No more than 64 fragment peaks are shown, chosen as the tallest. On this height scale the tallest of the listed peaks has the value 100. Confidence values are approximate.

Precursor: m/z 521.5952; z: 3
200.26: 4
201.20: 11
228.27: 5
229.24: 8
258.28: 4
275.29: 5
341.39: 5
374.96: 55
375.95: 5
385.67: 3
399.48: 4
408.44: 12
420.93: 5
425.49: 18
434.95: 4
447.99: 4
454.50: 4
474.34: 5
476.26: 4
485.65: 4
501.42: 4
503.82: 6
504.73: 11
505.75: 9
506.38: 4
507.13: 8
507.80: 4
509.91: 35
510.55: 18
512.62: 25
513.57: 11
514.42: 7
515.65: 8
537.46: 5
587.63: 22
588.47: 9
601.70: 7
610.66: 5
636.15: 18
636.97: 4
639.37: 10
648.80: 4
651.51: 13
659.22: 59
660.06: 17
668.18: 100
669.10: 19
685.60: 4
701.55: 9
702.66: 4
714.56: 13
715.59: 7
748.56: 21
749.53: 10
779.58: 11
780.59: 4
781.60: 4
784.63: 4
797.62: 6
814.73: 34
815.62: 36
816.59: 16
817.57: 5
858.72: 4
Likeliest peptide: DLDKLETPNFDQK
Match confidence: 99%
Alternative assignments: nothing close
PTMs: none
Formula: C68H107N17O25
Monoisotopic mass: 1561.7624 Da
Error: +0.9 ppm
Share of listed intensity explained: 55%
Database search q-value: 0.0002
Order not shown by the fragments: D1-L2, K4-E6, Q12-K13
Interpreted peaks: 275.29 is y2+ +QK | 537.46 is y4+ +FD | 651.51 is y5+ +N | 748.56 is y6+ +P | 374.96 is y6++ | 425.49 is y7++ +T | 610.66 is y10++ +KLE | 668.18 is y11++ +D | 229.24 is b2+ +DL | 714.56 is b6+ | 815.62 is b7+ +T | 408.44 is b7++ | 587.63 is b10++ +PNF | 258.28 is y2-NH3+ | 659.22 is y11-H2O++ | 636.15 is b11-H2O++ | 201.20 is a2+ | 715.59 is b6+ 13C | 749.53 is y6+ 13C | 816.59 is b7+ 13C

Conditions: Sampled organism(s): Selaginella moellendorffii. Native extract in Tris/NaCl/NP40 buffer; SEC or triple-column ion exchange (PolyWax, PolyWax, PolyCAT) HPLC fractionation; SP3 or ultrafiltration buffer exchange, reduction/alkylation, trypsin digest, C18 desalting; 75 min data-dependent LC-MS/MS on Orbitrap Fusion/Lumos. Sample details: run type: fraction series; material: green tissue; extract: native protein extract, size exclusion chromatography; fraction: SEC fraction 20. Proteolysis: trypsin. Mass spectrometer: Orbitrap Fusion Lumos. Fragment m/z values are accurate only to about 0.5.